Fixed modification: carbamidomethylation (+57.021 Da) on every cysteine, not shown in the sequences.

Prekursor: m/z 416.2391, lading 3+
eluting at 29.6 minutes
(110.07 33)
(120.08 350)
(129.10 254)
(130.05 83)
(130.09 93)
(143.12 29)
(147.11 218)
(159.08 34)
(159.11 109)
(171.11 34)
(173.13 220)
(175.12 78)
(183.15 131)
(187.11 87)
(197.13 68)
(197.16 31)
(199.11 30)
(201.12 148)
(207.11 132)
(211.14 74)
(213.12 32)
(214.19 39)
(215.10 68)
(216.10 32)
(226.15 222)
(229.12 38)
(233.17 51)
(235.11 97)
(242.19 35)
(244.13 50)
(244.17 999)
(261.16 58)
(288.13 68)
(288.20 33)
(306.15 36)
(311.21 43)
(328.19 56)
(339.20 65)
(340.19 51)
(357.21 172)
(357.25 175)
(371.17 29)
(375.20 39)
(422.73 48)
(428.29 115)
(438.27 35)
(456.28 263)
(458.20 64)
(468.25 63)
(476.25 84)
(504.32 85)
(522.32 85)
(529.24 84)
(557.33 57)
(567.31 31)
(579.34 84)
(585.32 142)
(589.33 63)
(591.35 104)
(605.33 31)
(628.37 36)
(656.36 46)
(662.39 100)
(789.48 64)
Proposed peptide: KLDVEASFLPK
Confidence: 99%
Mods: none | Formula: C58H95N13O17 | Monoisotopic mass: 1245.6969 Da | Share of listed intensity explained: 73% | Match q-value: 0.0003 | Observed mass: 1245.695 Da
Fragment matches: [(244.17, "y2"), (120.08, "Imm-F"), (456.28, "b4"), (129.10, "y1-H2O"), (226.15, "y2-H2O"), (147.11, "y1"), (357.25, "y3"), (357.21, "b3"), (201.12, "int LD-CO"), (585.32, "b5"), (207.11, "int SF-CO"), (183.15, "int LP-CO"), (428.29, "a4"), (591.35, "y5"), (662.39, "y6"), (235.11, "int SF"), (130.09, "y1-NH3"), (187.11, "int DV-CO"), (504.32, "y4"), (211.14, "int LP"), (215.10, "int DV"), (288.13, "int ASF-H2O"), (339.20, "b3-H2O"), (557.33, "a5"), (328.19, "int LDV"), (340.19, "b3-NH3"), (656.36, "b6"), (214.19, "a2"), (229.12, "int LD"), (628.37, "a6"), (306.15, "int ASF"), (438.27, "b4-H2O"), (242.19, "b2"), (159.08, "int AS"), (567.31, "b5-H2O")]

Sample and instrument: Protein cleavage by trypsin. What were the spectra measured on? Q Exactive.